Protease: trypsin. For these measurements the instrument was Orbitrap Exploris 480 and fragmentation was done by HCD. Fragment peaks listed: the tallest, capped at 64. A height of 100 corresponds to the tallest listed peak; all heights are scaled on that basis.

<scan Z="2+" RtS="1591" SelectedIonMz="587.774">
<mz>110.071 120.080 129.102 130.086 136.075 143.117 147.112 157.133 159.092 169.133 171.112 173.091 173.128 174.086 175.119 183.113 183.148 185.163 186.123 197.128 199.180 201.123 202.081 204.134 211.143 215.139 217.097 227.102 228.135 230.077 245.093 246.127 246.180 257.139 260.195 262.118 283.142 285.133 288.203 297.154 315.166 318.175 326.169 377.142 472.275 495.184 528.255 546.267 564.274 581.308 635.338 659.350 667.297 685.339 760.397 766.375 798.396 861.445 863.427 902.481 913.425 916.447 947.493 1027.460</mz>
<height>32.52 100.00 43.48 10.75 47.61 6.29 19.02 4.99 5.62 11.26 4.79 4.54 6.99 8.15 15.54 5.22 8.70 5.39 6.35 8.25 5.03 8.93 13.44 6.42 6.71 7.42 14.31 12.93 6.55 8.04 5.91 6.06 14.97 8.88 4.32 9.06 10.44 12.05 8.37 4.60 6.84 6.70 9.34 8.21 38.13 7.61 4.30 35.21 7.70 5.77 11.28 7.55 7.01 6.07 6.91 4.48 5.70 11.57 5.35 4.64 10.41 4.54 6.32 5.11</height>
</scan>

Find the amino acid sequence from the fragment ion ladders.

With m/z 587.774 and charge 2+, the precursor has a neutral mass of 1173.533 Da.

y series, C-terminal residue first, counted from water plus a proton (19.018):
y1 147.112: +128.094 = K
y2 246.180: +99.068 = V
y4 472.275: +226.095 = a gap, perhaps E + P
y5 635.338: +163.063 = Y
y6 798.396: +163.058 = Y
y7 913.425: +115.029 = D
y8 1027.460: +114.035 = N
Subtracting the last y ion from MH+: 147.08 = F

Series: b; read from: N-terminus; start: a proton (1.007):
b2 262.118: +261.111 = a gap, perhaps F + N
b3 377.142: +115.024 = D

From these steps alone: FNDYY[gap 226.095]VK.

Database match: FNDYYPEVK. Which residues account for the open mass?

PE weighs 226.095, for the gap of 226.095.
Whole peptide: calculated 1173.534 Da, measured 1173.533.

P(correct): 99%
Annotation:
* 147.112 = y1
* 246.180 = y2
* 472.275 = y4
* 635.338 = y5
* 318.175 = y5^2
* 798.396 = y6
* 913.425 = y7
* 1027.460 = y8
* 262.118 = b2
* 377.142 = b3
* 129.102 = y1-H2O
* 130.086 = y1-NH3
* 245.093 = b2-NH3
* 326.169 = internal PEV
* 120.080 = F immonium
* 136.075 = Y immonium
Likely co-fragmented peptide: NSLTTLPMGGGK [z=2] - b2 202.081, y2 204.134, b3 315.166, y6 546.267, y7 659.350, y8 760.397, y9 861.445